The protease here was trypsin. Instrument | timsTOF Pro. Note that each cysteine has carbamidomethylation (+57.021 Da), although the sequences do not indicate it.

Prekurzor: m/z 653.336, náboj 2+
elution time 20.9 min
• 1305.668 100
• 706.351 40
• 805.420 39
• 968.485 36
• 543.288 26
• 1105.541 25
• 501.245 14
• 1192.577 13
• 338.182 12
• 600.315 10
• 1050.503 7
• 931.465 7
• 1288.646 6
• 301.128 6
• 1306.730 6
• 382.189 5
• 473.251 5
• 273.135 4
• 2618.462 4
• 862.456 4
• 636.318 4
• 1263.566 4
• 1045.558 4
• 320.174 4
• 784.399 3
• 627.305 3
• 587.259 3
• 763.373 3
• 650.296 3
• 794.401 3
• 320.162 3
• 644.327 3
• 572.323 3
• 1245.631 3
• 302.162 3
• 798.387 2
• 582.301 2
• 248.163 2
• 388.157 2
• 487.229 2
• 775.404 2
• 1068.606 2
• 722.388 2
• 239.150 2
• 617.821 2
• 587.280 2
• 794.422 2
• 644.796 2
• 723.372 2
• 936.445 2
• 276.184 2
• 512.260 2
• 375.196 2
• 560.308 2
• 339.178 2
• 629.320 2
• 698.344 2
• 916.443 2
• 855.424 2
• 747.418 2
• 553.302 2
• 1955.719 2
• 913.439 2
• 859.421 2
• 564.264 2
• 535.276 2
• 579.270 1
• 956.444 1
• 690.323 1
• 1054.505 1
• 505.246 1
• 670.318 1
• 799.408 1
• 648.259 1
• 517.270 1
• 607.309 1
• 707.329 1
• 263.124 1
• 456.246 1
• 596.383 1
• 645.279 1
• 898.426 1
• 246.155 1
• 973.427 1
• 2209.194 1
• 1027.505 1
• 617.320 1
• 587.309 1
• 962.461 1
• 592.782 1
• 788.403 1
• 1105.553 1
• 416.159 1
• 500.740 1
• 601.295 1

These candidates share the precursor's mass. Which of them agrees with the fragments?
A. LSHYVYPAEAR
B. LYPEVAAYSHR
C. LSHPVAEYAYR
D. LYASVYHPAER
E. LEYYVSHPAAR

Choice A (LSHYVYPAEAR).

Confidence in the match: 99%
Explained peaks:
y_6 706.351
y_7 805.420
y_8 968.485
y_5 543.288
y_9 1105.541
b_4 501.245
y_10 1192.577
b_3 338.182
b_5 600.315
b_8 931.465
internal HY 301.128
b_6++ 382.189
a_4 473.251
internal HY-CO 273.135
b_3-H2O 320.174
b_6 763.373
parent-H2O++ 644.327
a_5 572.323
b_5-H2O 582.301
internal SHYV 487.229
y_3 375.196
y_2 246.155